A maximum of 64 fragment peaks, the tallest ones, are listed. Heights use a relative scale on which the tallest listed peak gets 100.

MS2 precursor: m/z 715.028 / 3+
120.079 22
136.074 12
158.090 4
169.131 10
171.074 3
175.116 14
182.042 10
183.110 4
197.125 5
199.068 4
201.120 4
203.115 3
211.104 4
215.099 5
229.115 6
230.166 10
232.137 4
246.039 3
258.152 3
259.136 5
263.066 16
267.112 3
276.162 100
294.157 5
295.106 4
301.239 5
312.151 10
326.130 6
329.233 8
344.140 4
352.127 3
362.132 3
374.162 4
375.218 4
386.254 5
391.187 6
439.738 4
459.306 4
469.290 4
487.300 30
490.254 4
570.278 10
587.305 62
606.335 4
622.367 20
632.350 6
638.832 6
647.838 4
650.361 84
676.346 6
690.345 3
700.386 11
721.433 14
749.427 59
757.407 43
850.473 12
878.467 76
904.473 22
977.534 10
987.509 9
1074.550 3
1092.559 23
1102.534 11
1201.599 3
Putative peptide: [TMT6plex]-VGTYVEVDM[Oxidation]FGLPVDTR
ID confidence: 0.99
Modified residues: a TMT 6/10/11-plex tag on the N-terminus and oxidation on M9; Elemental formula: C93[13C]4H152N21[15N]O30S; Calculated monoisotopic mass: 2142.0870 Da; Cleavages seen: 16 of 16; Observed mass: 2142.062 Da
Peak labels:
| m/z | ion |
|---|---|
| 276.162 | y2 |
| 650.361 | b4 |
| 878.467 | b6 |
| 587.305 | y5 |
| 749.427 | b5 |
| 757.407 | y7 |
| 487.300 | b3 |
| 1092.559 | b8 |
| 904.473 | y8 |
| 120.079 | Imm-F |
| 622.367 | a4 |
| 263.066 | internal DM[Oxidation] |
| 175.116 | y1 |
| 721.433 | a5 |
| 850.473 | a6 |
| 136.074 | Imm-Y |
| 1102.534 | y10-CH4SO |
| 700.386 | y6 |
| 570.278 | y5-NH3 |
| 230.166 | whole tag |
| 312.151 | internal PVD |
| 977.534 | b7 |
| 169.131 | internal PV-CO |
| 987.509 | y9-CH4SO |
| 329.233 | b1 |
| 632.350 | b4-H2O |
| 391.187 | y3 |
| 326.130 | internal EVD-H2O |
| 229.115 | internal VE |
| 294.157 | y5^2 |
| 386.254 | b2 |
| 215.099 | internal VD |
| 259.136 | y2-NH3 |
| 197.125 | internal PV |
| 301.239 | a1 |
| 158.090 | y1-NH3 |
| 490.254 | y4 |
| 459.306 | a3 |
| 211.104 | internal VE-H2O |
| 295.106 | internal M[Oxidation]F |
| 469.290 | b3-H2O |
| 374.162 | y3-NH3 |
| 201.120 | internal VE-CO |
| 344.140 | internal EVD |
| 362.132 | internal VDM[Oxidation] |
| 1074.550 | b8-H2O |
| 1201.599 | y11-CH4SO |
| 267.112 | internal M[Oxidation]F-CO |
| 258.152 | y2-H2O |
| 352.127 | internal M[Oxidation]FG |

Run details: Organism(s): Mus musculus. Sample conditions: run type: fraction series; material: striatum; mixed conditions: vehicle + L-dopa and sitagliptin + L-dopa; fraction: fraction 01. Proteins were cut into peptides with trypsin. Acquisition: HCD on Orbitrap Exploris 240.